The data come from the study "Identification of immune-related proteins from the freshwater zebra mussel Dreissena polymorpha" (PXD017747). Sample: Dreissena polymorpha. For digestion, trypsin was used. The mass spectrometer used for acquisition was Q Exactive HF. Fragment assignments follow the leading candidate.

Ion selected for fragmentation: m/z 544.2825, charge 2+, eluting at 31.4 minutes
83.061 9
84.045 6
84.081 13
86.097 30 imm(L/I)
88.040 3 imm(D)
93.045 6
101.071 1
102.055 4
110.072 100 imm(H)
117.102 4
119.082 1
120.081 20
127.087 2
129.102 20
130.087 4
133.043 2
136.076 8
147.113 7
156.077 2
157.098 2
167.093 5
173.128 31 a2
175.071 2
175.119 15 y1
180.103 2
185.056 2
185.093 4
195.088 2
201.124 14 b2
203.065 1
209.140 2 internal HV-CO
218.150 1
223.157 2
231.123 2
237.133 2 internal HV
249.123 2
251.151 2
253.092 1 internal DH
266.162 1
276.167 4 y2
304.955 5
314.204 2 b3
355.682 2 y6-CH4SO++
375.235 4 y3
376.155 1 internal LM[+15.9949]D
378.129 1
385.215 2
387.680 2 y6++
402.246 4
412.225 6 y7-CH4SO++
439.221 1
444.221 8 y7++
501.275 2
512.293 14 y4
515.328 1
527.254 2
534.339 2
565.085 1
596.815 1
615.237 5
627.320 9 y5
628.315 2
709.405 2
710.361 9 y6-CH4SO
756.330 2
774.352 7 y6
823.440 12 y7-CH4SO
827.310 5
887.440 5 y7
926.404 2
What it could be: {"SLLM[+15.9949]DHVTR": "99%"}
Modified residues: oxidation on M4 | Elemental formula: C45H78N14O15S | Calculated monoisotopic mass: 1086.5492 Da | Mass error: +1.2 ppm | Matched intensity: 61% | Bond coverage: 7 of 8 | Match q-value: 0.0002 | Observed mass: 1086.550 Da | Residues whose order the peaks leave open: S1-L2